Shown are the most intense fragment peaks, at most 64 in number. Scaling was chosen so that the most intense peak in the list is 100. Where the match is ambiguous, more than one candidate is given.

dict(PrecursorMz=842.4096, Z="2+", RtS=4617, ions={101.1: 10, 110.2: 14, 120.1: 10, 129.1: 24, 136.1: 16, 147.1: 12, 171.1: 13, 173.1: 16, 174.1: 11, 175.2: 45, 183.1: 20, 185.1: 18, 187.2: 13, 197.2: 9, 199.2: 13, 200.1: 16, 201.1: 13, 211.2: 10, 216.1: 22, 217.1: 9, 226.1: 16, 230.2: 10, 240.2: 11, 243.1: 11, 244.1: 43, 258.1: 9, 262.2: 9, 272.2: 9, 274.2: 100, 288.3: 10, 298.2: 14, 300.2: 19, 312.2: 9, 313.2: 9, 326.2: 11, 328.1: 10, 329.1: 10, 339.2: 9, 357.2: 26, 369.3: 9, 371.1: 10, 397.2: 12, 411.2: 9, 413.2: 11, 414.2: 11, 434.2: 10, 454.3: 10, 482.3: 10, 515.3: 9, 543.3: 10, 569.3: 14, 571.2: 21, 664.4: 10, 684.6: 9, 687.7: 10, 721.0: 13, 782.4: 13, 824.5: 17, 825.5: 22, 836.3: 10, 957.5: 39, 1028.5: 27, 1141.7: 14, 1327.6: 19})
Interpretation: NEIGELAGTVEHMQR
Confidence in the match: 99%
Mods: none
Error: +0.0 ppm
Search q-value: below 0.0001
Peak labels: 175.2 (y1); 244.1 (b2); 957.5 (y8); 1028.5 (y9); 357.2 (b3); 216.1 (a2); 571.2 (y4 or y10++); 1327.6 (y12); 226.1 (b2-H2O); 110.2 (immonium H); 1141.7 (y10); 782.4 (y6-NH3); 721.0 (y13++); 397.2 (b4-NH3); 414.2 (b4); 664.4 (y12++); 543.3 (b5); 434.2 (y3); 339.2 (b3-H2O); 515.3 (a5)

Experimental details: The sample was prepared from Salmonella phage SPN3US. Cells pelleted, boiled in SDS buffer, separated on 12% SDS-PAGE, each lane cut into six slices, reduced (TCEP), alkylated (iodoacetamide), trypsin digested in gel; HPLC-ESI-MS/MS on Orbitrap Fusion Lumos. Conditions of this sample: material: cells; medium: M9CA medium with glucose. Cleaved with trypsin. The experiment used Orbitrap Fusion Lumos as its mass spectrometer. Fragments were measured at unit resolution, so match them within 0.5 m/z.